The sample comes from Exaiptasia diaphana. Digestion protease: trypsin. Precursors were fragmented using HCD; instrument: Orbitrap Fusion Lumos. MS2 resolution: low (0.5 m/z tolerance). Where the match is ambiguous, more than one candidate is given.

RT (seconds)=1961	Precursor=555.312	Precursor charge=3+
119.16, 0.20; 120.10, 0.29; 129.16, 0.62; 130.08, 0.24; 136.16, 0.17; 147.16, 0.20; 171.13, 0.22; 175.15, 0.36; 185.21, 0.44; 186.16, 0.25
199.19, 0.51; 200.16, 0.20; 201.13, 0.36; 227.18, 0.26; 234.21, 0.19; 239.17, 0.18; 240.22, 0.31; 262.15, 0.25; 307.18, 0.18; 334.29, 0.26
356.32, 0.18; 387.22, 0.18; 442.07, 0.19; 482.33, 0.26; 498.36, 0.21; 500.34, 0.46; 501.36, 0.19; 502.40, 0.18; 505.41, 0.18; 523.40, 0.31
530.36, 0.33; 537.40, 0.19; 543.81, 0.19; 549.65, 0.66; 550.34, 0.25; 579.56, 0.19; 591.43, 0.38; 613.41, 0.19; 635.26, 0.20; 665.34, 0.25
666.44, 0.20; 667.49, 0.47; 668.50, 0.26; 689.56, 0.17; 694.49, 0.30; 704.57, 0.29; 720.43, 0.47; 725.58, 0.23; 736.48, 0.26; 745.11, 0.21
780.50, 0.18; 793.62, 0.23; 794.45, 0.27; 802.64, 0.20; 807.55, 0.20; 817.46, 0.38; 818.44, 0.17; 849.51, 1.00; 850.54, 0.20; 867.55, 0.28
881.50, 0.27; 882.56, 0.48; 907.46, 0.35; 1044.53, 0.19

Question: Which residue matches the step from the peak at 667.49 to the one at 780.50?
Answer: The residue matching the gap of 113.01 is leucine or isoleucine (L/I), residue mass 113.08.

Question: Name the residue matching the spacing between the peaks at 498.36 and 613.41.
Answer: Spacing 115.05 -> aspartate (D), residue mass 115.03.

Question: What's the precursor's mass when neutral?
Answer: 1662.914 Da; that is (m/z − 1.00728) times 3.

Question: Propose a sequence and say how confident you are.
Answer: QKLQDALSLHQLNR
Posterior probability: 0.99

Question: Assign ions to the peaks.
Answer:
precursor-H2O(3+): 549.65
b2(2+): 129.16
y5: 667.49
y1: 175.15
y4: 530.36
b2-NH3: 240.22
y12(2+): 704.57
y7: 867.55
b13-H2O(2+): 736.48
y5 isotope: 668.50
b4: 498.36
b5: 613.41
y6: 780.50
b2-H2O: 239.17
b5(2+): 307.18

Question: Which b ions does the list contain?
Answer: b2, b4 and b5.

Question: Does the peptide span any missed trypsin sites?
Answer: 1, namely after K2.